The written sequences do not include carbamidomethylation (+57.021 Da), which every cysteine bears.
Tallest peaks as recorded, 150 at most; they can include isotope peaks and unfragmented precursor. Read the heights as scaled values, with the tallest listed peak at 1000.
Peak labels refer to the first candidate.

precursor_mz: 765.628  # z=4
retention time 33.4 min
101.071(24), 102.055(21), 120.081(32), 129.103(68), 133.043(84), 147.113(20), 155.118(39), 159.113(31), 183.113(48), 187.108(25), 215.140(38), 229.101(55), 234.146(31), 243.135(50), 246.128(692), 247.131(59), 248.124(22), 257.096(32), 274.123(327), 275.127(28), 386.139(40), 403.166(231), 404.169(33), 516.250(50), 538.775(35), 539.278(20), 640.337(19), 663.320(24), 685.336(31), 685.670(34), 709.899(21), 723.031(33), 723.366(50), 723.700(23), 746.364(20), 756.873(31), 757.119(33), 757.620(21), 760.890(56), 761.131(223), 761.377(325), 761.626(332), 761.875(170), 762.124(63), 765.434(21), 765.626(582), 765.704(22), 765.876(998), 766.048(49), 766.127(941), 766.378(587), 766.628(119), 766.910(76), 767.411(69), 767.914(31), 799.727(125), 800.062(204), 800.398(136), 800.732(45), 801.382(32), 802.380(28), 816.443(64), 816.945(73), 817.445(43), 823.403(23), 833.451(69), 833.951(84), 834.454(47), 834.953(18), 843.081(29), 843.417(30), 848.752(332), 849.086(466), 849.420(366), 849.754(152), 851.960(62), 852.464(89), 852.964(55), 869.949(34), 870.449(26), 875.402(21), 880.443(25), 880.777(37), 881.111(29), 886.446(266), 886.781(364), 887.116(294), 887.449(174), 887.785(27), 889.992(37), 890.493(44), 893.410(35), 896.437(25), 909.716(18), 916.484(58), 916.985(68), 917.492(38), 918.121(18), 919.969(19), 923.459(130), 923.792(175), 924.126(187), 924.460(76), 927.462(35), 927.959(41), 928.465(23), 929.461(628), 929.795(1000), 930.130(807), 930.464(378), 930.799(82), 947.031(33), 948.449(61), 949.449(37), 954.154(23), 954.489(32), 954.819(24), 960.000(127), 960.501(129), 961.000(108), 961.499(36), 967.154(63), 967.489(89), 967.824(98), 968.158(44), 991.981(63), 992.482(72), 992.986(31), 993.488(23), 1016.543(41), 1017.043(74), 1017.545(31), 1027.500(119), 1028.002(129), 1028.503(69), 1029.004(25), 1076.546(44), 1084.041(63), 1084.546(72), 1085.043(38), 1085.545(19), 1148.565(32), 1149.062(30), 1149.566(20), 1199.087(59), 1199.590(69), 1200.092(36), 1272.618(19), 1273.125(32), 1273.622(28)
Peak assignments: 101.071 -> imm(Q), 102.055 -> imm(E), 120.081 -> imm(F), 129.103 -> y1-H2O+, 133.043 -> a1+, 147.113 -> y1+, 215.140 -> int LE-CO, 234.146 -> y2+, 243.135 -> int LE, 246.128 -> a2+, 247.131 -> a2+ 13C, 274.123 -> b2+, 275.127 -> b2+ 13C, 403.166 -> b3+, 404.169 -> b3+ 13C, 516.250 -> b4+, 538.775 -> y8++, 539.278 -> y8++ 13C, 663.320 -> b5+, 685.336 -> y16+++, 685.670 -> y16+++ 13C, 723.031 -> y17+++, 723.366 -> y17+++ 13C, 723.700 -> y17+++ 13C2, 746.364 -> b6-H2O+, 765.626 -> precursor++++, 765.876 -> precursor++++ 13C, 766.127 -> precursor++++ 13C2, 766.378 -> precursor++++ 13C3, 799.727 -> y19+++, 800.062 -> y19+++ 13C, 800.398 -> y19+++ 13C2, 800.732 -> y19+++ 13C3, 801.382 -> y6+, 802.380 -> y6+ 13C, 848.752 -> y20+++, 849.086 -> y20+++ 13C, 849.420 -> y20+++ 13C2, 849.754 -> y20+++ 13C3, 869.949 -> y13++, 870.449 -> y13++ 13C, 875.402 -> b7-H2O+, 886.446 -> y21+++, 886.781 -> y21+++ 13C, 887.116 -> y21+++ 13C2, 887.449 -> y21+++ 13C3, 893.410 -> b7+, 927.462 -> y14++, 927.959 -> y14++ 13C, 928.465 -> y14++ 13C2, 929.461 -> y22+++, 929.795 -> y22+++ 13C, 930.130 -> y22+++ 13C2, 930.464 -> y22+++ 13C3, 948.449 -> y7+, 949.449 -> y7+ 13C, 967.154 -> y23+++, 967.489 -> y23+++ 13C, 967.824 -> y23+++ 13C2, 968.158 -> y23+++ 13C3, 991.981 -> y15++, 992.482 -> y15++ 13C, 992.986 -> y15++ 13C2, 993.488 -> y15++ 13C3, 1027.500 -> y16++, 1028.002 -> y16++ 13C, 1028.503 -> y16++ 13C2, 1029.004 -> y16++ 13C3, 1076.546 -> y8+, 1084.041 -> y17++, 1084.546 -> y17++ 13C, 1085.043 -> y17++ 13C2, 1085.545 -> y17++ 13C3, 1148.565 -> y18++, 1149.062 -> y18++ 13C, 1149.566 -> y18++ 13C2, 1199.087 -> y19++, 1199.590 -> y19++ 13C, 1200.092 -> y19++ 13C2, 1272.618 -> y20++, 1273.125 -> y20++ 13C, 1273.622 -> y20++ 13C2
First choice: CLELFTELAEDKENYKKFYEQFSK
Estimated confidence: very strong, 99%
Modifications: only the fixed ones | Protein match: Heat shock protein HSP 90-alpha (HSP90AA1, P07900) | Protein's organism: Homo sapiens | Measured neutral mass: 3058.483 Da

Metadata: Source organism: Homo sapiens. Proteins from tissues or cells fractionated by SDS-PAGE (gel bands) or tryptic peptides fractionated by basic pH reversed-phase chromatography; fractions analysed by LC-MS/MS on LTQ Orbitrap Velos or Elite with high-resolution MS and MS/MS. Recorded for this sample: clinical group: histologically normal; time: fetal; material: ovary; extract: basic reversed-phase peptide fractionation; method: basic reversed-phase fractionation, LTQ Orbitrap Velos; fraction: 01. Protease used: trypsin. Which fragmentation method? HCD.